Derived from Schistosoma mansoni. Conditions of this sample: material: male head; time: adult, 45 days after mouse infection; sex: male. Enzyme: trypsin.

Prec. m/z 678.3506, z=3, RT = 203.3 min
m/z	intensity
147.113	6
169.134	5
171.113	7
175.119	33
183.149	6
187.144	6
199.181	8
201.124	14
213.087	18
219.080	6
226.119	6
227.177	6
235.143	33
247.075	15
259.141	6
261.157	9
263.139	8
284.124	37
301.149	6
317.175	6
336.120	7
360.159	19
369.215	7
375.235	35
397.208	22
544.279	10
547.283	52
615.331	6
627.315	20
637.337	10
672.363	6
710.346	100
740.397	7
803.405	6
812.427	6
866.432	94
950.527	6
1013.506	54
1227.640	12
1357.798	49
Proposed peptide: VYPDALFTLFGVYGDVTR
Match confidence: 90%
Mods: none | Elemental formula: C97H141N21O27 | Error: -0.3 ppm | Backbone bonds with an ion: 8 of 17 | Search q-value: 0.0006 | Measured neutral mass: 2032.030 Da | Order not fixed by the main ion series: V1-Y2, P3-F7, T8-L9, G11-V12, G14-D15, V16-T17
Fragment ions: y6 710.346, y8 866.432, y9 1013.506, y5 547.283, internal PDA 284.124, y3 375.235, a2 235.143, y1 175.119, internal PDAL 397.208, internal PD 213.087, internal VT 201.124, y11 1227.640, internal PDALF 544.279, internal LF 261.157, b2 263.139, internal YGD 336.120, y2-17 259.141